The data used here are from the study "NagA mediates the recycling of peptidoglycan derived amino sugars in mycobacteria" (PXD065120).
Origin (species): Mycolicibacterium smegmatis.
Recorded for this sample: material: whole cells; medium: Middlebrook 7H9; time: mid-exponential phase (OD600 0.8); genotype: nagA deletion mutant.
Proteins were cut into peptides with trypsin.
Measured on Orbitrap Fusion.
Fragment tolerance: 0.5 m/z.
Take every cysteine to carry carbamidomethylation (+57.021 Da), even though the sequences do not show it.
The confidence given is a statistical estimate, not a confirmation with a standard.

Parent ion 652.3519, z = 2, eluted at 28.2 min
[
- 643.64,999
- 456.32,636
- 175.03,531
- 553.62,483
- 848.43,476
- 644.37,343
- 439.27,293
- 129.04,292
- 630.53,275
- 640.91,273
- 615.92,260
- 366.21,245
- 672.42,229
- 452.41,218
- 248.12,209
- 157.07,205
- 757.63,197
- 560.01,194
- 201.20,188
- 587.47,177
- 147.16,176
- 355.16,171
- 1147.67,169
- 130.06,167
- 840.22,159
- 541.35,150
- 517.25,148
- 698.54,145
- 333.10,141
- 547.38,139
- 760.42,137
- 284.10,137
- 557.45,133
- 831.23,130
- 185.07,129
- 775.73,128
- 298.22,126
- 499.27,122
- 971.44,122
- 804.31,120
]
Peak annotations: 175.03 -> y1 +R | 333.10 -> y3 +GT | 547.38 -> y5 +TL | 848.43 -> y8 +TAE | 1147.67 -> y11 +ALD | 456.32 -> b4 | 557.45 -> b5 +T | 757.63 -> b7 +AE | 971.44 -> b9 +TL | 157.07 -> y1-18 | 439.27 -> b4-17 | 129.04 -> a1 | 643.64 -> parent-18^2+
Top hit: RALDTAETLGTR
Confidence: 99%
Modified residues: none
Monoisotopic mass: 1302.6892 Da
Mass error: +0.1 ppm
Intensity explained: 45%
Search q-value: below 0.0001
Protein match: Phosphoglycerate mutase (MSMEI_4467, I7GCI6)
Taxon: Mycolicibacterium smegmatis